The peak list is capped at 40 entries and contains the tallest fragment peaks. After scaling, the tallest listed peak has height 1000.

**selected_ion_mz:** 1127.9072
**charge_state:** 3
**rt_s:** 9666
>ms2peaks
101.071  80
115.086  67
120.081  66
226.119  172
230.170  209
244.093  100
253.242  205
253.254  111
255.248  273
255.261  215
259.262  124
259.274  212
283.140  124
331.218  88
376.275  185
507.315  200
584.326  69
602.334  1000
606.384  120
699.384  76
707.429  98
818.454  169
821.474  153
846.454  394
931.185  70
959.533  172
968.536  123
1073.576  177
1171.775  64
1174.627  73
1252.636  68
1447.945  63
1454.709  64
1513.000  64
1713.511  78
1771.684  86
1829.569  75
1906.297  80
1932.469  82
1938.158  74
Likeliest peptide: (tmt)-TVGDPFLNTTEQGPQIDQDQFNTVMK(tmt) (0.99)
Mods: a TMT 6/10/11-plex tag on the N-terminus and a TMT 6/10/11-plex tag on K26; Molecular formula: C142[13C]8H235N35[15N]2O49S; Calculated monoisotopic mass: 3380.6964 Da; Share of listed intensity explained: 66%; Bond coverage: 14 of 25; Protein match: aldehyde dehydrogenase (NAD(+)) (MGAL_10B044664, A0A8B6CHV9); Protein positions: 188-213; Neutral mass: 3380.700 Da; Order not shown by the fragments: V2-D4, T10-I16, D17-Q20
Peak labels:
Q immonium 101.07
F immonium 120.08
int(PQ) 226.12
whole tag 230.17
int(DQ) 244.09
int(QGP) 283.14
b(1) 331.22
y(1) 376.28
y(2) 507.32
b(4)-H2O 584.33
b(4) 602.33
y(3) 606.38
b(5) 699.38
y(4) 707.43
a(6) 818.45
y(5) 821.47
b(6) 846.45
b(7) 959.53
y(6) 968.54
b(8) 1073.58
b(9) 1174.63
y(10) 1454.71

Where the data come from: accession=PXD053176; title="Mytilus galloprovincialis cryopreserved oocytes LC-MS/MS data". Organism(s): Mytilus galloprovincialis. Recorded for this sample: material: oocytes; multiplexed conditions: seawater control, DMSO 1.5 M, ethylene glycol 1.5 M, each cryoprotectant with flash freezing or monitored slow freezing; fraction: 5. Digestion was done with trypsin. Measurements were performed with LTQ Orbitrap Elite as the instrument.